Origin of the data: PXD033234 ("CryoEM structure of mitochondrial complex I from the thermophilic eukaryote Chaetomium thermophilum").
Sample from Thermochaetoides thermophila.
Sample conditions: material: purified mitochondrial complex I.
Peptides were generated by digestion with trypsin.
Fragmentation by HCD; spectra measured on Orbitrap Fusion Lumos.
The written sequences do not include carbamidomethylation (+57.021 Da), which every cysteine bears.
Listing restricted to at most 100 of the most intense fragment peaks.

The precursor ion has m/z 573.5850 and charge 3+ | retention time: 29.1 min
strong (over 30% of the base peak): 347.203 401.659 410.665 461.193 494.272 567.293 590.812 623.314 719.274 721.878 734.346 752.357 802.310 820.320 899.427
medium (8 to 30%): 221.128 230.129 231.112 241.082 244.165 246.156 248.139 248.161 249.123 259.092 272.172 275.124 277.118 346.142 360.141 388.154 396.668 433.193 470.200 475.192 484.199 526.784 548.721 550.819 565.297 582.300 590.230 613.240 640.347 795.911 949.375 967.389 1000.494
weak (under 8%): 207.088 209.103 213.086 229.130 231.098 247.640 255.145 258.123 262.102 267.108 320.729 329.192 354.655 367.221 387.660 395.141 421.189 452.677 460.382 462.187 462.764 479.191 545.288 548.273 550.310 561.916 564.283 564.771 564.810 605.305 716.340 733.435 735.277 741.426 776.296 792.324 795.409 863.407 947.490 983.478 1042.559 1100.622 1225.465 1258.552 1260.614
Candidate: GEHHEETFEEFTAR [secure, 99%]
Modifications: none
Calculated monoisotopic mass: 1717.7332 Da
Explained intensity: 62%
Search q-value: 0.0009
Protein: Cytochrome c oxidase subunit 6, mitochondrial (CTHT_0028390, G0S7J7)
Residues: 47-60
Taxon: Chaetomium thermophilum
Measured neutral mass: 1717.733 Da
Specificity: one end was not made by the enzyme
Residues the ladder does not order: G1-H4, A13-R14
Matched peaks:
221.13	TF-CO internal
229.13	y2-NH3
231.10	b4 2+
231.11	TF-H2O internal
241.08	EE-H2O internal
246.16	y2
247.64	y4 2+
249.12	TF internal
259.09	EE internal
267.11	EH internal
275.12	HH internal
277.12	FE internal
329.19	y3-H2O
347.20	y3
360.14	b6 2+
401.66	b7-H2O 2+
410.67	b7 2+
433.19	a4
461.19	b4
475.19	b8-H2O 2+
484.20	b8 2+
494.27	y4
548.72	b9 2+
590.23	b5
605.31	y5-H2O
613.24	b10 2+
623.31	y5
719.27	b6
734.35	y6-H2O
752.36	y6
792.32	a7
802.31	b7-H2O
820.32	b7
899.43	y7
949.38	b8-H2O
967.39	b8
1225.47	b10
1258.55	y10